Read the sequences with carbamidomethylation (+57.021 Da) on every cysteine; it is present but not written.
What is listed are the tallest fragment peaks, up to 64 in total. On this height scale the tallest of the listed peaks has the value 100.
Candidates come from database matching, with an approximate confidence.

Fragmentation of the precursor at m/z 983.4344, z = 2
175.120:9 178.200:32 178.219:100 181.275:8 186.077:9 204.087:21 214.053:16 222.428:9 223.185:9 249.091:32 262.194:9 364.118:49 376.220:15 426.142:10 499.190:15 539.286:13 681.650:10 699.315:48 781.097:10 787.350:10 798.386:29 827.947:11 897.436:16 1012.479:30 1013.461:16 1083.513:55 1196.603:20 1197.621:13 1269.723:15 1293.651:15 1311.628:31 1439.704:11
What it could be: {"TM[Oxidation]DYQDLADVVCYTQK": "firm, 99%"}
Modified residues: oxidation on M2
Molecular formula: C83H128N20O31S2
Precursor neutral mass: 1964.854 Da
Peak identities: {"y9": 1083.513, "b3": 364.118, "y5": 699.315, "b2": 249.091, "y11": 1311.628, "y8": 1012.479, "y6": 798.386, "y10": 1196.603, "y3": 376.220, "y4": 539.286}

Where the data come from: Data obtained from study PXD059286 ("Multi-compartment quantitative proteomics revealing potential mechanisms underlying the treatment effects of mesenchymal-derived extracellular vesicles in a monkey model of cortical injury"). Species sampled: Macaca mulatta. The sample: material: depleted plasma; health: cortical injury of primary motor cortex; time: 14 days after injury (before second infusion). Proteolysis was carried out with trypsin. Note that the data were acquired on Orbitrap Fusion Lumos with HCD fragmentation.